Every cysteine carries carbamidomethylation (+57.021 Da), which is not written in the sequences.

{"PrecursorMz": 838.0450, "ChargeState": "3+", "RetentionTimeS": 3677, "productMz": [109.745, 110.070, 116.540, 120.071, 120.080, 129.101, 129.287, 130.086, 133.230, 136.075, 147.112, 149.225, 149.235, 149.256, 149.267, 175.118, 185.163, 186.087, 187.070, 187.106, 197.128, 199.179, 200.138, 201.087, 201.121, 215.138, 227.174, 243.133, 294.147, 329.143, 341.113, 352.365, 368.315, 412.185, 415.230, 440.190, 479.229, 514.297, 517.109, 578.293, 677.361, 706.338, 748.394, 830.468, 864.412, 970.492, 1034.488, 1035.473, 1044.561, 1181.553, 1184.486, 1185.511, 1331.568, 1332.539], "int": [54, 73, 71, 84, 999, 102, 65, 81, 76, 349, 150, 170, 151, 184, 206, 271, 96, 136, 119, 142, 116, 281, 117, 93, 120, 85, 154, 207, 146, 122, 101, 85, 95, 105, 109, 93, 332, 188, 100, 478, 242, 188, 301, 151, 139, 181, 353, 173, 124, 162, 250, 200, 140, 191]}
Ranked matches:
  IIGGYSDYEGEFFGNDAVVNAM[Oxidation]K (prob. 0.90)
Elemental formula: C112H162N26O38S
Calculated mass: 2511.1264 Da
Precursor error: -5.3 ppm
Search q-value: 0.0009
Peaks accounted for:
147.112	y1 +K
294.147	y2 +M[Oxidation]
479.229	y4 +NA
578.293	y5 +V
677.361	y6 +V
748.394	y7 +A
1034.488	y10 +GND
1181.553	y11 +F
227.174	b2 +II
706.338	b7
1331.568	b12
129.101	y1-H2O
130.086	y1-NH3
415.230	y4-CH4SO
514.297	y5-CH4SO
970.492	y10-CH4SO
199.179	a2
186.087	int(NA)
187.070	int(EG)
120.080	imm. F
136.075	imm. Y

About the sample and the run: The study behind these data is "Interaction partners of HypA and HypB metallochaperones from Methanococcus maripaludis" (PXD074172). The sample analysed here came from Methanococcus maripaludis. The study identifies proteins that interact with the nickel metallochaperones HypA and HypB in the methanogen Methanococcus maripaludis. Strep-tagged HypA or HypB was overexpressed in M. maripaludis and affinity purified, and co-purifying proteins were identified by LC-MS/MS. Conditions of this sample: material: Strep-Tactin affinity-purified protein complexes. Digestion: trypsin. Instrument | Orbitrap Fusion Lumos.